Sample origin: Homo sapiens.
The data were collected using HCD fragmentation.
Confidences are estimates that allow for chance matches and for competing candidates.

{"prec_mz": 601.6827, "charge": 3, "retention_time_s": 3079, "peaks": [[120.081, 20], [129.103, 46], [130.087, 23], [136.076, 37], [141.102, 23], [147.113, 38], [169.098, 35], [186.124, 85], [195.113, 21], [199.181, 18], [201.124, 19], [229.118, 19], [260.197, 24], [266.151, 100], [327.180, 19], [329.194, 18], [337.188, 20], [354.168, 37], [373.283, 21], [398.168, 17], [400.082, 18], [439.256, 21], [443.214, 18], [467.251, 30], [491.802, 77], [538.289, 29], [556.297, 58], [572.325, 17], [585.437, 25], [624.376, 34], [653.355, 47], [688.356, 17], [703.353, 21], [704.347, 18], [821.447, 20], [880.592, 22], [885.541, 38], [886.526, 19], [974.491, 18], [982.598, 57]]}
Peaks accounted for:
y1 +K	147.113
y2 +L	260.197
y3 +I	373.283
y5 +LV	585.437
y8 +GQD	885.541
y9 +P	982.598
y9^2	491.802
y12^2 +PPA	624.376
b5	556.297
b6 +P	653.355
b8 +PA	821.447
y1-H2O	129.103
y1-NH3	130.087
b3-H2O	354.168
b4-H2O	467.251
b5-H2O	538.289
internal AP-CO	141.102
internal AP	169.098
internal PP	195.113
internal DL-CO	201.124
internal DL	229.118
internal APP	266.151
internal APPA	337.188
internal PGQD	398.168
Candidate: EELLAPPAPGQDLVILK
ID confidence: firm
Mods: none
Error: +4.1 ppm
Organism: Homo sapiens
Precursor neutral mass: 1802.026 Da
Order not fixed by the main ion series: E1-A5, P7-A8, G10-D12, L13-V14